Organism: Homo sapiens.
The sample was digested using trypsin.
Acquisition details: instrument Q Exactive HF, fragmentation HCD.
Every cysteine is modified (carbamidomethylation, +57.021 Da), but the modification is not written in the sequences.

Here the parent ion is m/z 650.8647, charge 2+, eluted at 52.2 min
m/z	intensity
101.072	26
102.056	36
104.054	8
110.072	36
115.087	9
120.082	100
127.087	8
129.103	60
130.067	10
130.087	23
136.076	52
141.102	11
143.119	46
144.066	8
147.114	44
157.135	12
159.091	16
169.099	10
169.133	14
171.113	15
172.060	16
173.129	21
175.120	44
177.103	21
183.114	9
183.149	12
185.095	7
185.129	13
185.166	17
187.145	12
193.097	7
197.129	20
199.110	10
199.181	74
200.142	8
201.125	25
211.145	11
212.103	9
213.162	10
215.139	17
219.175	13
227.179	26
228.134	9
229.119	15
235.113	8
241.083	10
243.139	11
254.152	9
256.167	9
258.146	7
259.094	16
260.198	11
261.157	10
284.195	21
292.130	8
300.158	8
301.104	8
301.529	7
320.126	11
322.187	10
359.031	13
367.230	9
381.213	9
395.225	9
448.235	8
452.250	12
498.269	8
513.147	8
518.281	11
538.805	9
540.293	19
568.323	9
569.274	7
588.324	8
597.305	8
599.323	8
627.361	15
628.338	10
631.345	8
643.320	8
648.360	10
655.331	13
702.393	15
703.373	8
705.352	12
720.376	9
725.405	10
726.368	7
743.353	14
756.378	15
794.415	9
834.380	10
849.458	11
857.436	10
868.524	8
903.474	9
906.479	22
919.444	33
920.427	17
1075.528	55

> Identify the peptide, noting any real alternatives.
[Gln->pyro-Glu]-QLGLGFAIHAYK [0.99]

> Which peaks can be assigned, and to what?
147.114 = y1+, 381.213 = y3+, 518.281 = y4+, 631.345 = y5+, 702.393 = y6+, 849.458 = y7+, 906.479 = y8+, 538.805 = y10++, 395.225 = b4+, 452.250 = b5+, 599.323 = b6+, 129.103 = y1-H2O+, 130.087 = y1-NH3+, 903.474 = b9-NH3+, 197.129 = a2+, 254.152 = a3+, 228.134 = int. GLG, 284.195 = int. LGL, 322.187 = int. AIH, 101.072 = Q immonium, 110.072 = H immonium, 120.082 = F immonium, 136.076 = Y immonium

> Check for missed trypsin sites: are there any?
Missed cleavages: none.

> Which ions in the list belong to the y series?
y1, y3, y4, y5, y6, y7, y8 and y10.